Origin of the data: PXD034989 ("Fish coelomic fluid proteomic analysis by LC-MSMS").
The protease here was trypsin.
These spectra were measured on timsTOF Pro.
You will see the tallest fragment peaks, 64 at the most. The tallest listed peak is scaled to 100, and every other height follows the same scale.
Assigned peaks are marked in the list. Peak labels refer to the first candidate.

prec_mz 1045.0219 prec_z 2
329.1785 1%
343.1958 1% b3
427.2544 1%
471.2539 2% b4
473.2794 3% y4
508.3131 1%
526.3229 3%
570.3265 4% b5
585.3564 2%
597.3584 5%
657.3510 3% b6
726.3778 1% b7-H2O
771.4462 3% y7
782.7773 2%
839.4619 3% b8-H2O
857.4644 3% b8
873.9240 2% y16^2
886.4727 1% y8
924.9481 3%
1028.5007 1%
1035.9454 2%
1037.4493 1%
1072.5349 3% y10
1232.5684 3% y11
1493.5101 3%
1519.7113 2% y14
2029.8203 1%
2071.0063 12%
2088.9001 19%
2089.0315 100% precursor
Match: LQTQVSSLC[Carbamidomethyl]GEDGQLGQLR, probability 0.99
PTMs: carbamidomethylation on C9
Molecular formula: C85H145N27O32S
Error: +1.1 ppm
Neutral mass: 2088.029 Da